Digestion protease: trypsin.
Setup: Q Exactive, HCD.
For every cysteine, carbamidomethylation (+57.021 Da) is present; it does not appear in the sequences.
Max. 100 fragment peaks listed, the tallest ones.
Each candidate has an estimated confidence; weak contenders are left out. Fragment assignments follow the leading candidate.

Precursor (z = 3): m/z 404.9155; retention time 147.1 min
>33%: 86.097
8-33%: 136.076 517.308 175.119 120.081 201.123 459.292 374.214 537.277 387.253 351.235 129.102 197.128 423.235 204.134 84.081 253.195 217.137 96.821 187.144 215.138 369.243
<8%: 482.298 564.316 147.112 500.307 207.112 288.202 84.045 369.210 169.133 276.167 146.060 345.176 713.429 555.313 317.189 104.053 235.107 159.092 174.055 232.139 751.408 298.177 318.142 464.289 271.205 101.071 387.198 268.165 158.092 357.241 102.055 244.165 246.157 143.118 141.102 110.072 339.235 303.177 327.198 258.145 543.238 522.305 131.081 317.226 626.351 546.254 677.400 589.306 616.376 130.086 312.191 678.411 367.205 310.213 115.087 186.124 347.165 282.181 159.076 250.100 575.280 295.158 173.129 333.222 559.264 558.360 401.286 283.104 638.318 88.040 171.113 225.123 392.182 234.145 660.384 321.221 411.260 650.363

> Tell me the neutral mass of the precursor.
By the relation M = (m/z − 1.00728) × 3, M is 1211.725 Da.

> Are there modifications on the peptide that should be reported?
None.

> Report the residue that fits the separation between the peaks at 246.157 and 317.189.
The distance between the peaks is 71.032, which fits the residue mass of alanine (A), 71.037.

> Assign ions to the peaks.
86.10  immonium L/I
517.31  y5
175.12  y1
197.13  b2-H2O
187.14  a2
215.14  b2
482.30  b5-H2O
500.31  b5
369.21  int TAPV
713.43  y7
317.19  y3
387.20  y4-NH3
268.17  int APV
158.09  y1-NH3
246.16  y2
616.38  y6
678.41  b7-H2O
310.21  b3-H2O
411.26  b4-H2O

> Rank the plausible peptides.
1. ITLTAPVLSAAR | 99%

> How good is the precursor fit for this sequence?
The expected m/z is 404.9152, making the error +0.7 ppm.

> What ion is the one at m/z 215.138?
The ion at m/z 215.138 is b2, corresponding to the first 2 residues (IT), charge 1+.